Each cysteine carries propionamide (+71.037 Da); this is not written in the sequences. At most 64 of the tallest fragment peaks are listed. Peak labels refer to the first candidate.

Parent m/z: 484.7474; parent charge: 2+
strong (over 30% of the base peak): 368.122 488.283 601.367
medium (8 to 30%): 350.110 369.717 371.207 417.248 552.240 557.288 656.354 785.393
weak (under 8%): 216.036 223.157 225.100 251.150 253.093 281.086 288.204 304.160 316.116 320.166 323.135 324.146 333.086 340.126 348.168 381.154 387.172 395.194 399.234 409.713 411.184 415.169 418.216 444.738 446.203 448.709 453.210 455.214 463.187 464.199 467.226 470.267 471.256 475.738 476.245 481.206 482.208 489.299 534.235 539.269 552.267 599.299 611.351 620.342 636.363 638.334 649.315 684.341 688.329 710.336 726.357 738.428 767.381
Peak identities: 304.160 -> y2 +ER | 417.248 -> y3 +I | 488.283 -> y4 +A | 601.367 -> y5 +L | 738.428 -> y6 +H | 369.717 -> y6++ | 368.122 -> b3 +DN[Deamidated]H | 481.206 -> b4 +L | 552.240 -> b5 +A | 399.234 -> y3-H2O | 470.267 -> y4-H2O | 471.256 -> y4-NH3 | 350.110 -> b3-H2O | 463.187 -> b4-H2O | 534.235 -> b5-H2O | 340.126 -> a3 | 453.210 -> a4 | 475.738 -> prec-H2O++ | 223.157 -> internal-HL-CO | 225.100 -> internal-N[Deamidated]H-CO | 251.150 -> internal-HL | 253.093 -> internal-N[Deamidated]H
ID: DN[Deamidated]HLAIER
Confidence: secure
PTMs: deamidation on N2 | Formula: C40H65N13O15 | Precursor error: +8.2 ppm | Share of listed intensity explained: 64% | Cleavages seen: 5 of 7 | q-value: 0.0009 | Taxon: Homo sapiens | Observed mass: 967.480 Da | Stretches of unproven order: D1-N2, E7-R8

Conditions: The biological material was derived from Homo sapiens. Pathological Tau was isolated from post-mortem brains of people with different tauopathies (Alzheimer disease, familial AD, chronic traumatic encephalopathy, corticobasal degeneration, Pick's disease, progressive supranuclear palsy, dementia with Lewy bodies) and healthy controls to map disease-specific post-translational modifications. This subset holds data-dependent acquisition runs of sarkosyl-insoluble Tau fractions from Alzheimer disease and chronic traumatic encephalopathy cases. Cortex homogenised, sarkosyl-insoluble fraction isolated by ultracentrifugation, FASP trypsin digestion with acrylamide alkylation, C18 desalting; nanoElute C18 90 min gradient on timsTOF Pro in DDA-PASEF mode. Digestion: trypsin. Acquisition instrument: timsTOF Pro.